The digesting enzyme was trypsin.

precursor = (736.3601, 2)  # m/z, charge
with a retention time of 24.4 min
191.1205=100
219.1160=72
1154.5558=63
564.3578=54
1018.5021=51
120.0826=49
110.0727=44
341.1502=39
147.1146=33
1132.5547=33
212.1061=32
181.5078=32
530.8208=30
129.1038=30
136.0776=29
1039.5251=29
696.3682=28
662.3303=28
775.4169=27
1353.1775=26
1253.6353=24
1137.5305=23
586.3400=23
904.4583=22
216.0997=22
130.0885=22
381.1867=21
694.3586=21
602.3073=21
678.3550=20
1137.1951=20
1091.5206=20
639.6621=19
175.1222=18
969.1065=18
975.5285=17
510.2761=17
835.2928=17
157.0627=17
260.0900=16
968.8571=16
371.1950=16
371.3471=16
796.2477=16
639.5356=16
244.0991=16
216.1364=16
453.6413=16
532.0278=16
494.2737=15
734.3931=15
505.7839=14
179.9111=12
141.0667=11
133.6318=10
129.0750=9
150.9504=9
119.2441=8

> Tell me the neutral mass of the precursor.
Using (m/z − 1.00728) × 2, the mass is 1470.706 Da.

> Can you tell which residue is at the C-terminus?
K (lysine).

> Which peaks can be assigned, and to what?
147.11	y1
381.19	y3
494.27	y4
696.37	y6
1039.53	y10
1154.56	y11
1253.64	y12
219.12	b2
129.10	y1-H2O
130.09	y1-NH3
216.14	y2-H2O
678.36	y6-H2O
975.53	y10-CH4SO
1137.53	y11-NH3
191.12	a2
216.10	int. SGA
260.09	int. DSG
120.08	F immonium

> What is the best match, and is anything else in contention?
AFVDSGAQTTIM[+15.9949]SK
Estimated confidence: 99%
Close rivals: nothing close

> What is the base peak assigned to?
The signal at m/z 191.1205 corresponds to a2, namely the first 2 residues (AF), charge 1+, minus CO.

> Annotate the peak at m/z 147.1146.
m/z 147.1146, ion y1, the last residue (K), charge 1+.

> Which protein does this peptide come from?
AT13091p (rngo, Q9VXF9), residues 254 to 267.